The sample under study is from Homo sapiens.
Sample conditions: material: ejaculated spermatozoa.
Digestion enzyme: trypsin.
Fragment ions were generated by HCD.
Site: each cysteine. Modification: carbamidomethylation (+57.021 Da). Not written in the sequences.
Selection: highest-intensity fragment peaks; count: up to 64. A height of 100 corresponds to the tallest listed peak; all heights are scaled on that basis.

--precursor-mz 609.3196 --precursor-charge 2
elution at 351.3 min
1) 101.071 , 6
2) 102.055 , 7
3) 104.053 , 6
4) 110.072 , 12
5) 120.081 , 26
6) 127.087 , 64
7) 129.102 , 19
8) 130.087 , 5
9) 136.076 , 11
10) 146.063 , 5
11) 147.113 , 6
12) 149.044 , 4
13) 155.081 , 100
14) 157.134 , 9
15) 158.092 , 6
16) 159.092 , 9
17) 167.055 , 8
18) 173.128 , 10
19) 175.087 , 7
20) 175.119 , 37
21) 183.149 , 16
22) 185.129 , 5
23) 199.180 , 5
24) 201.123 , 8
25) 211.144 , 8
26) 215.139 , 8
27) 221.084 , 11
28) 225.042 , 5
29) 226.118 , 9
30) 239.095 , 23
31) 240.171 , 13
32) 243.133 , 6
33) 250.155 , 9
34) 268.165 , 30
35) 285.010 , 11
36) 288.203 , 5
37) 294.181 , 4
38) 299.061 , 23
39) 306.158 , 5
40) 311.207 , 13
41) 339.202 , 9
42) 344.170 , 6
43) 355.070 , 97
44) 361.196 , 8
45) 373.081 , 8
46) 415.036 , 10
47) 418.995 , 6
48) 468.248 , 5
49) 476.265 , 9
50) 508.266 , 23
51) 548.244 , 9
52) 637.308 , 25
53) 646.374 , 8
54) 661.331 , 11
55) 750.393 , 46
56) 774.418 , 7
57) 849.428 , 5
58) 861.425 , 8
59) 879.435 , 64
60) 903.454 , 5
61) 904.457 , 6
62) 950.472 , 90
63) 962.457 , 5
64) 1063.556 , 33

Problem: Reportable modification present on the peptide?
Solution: Modifications to report: none.

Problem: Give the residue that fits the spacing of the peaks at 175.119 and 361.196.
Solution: The difference is 186.077, which corresponds to tryptophan (W), residue mass 186.079.

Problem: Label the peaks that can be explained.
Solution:
175.119	y1 +R
361.196	y2 +W
508.266	y3 +F
637.308	y4 +E
750.393	y5 +I
879.435	y6 +E
950.472	y7 +A
1063.556	y8 +L
155.081	b2 +GP
268.165	b3 +L
339.202	b4 +A
468.248	b5 +E
158.092	y1-NH3
344.170	y2-NH3
861.425	y6-H2O
250.155	b3-H2O
127.087	a2
240.171	a3
311.207	a4
157.134	internal LA-CO
183.149	internal PL-CO
185.129	internal LA
211.144	internal PL
215.139	internal EI-CO
243.133	internal EI
102.055	immonium E
120.081	immonium F
159.092	immonium W

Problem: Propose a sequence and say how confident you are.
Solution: GPLAEIEFWR
How sure: confident

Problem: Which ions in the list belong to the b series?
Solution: b2, b3, b4 and b5.

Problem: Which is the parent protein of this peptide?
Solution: Dynein axonemal heavy chain 10 (DNAH10, Q8IVF4), residues 275 to 284.

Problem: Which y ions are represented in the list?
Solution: y1, y2, y3, y4, y5, y6, y7 and y8.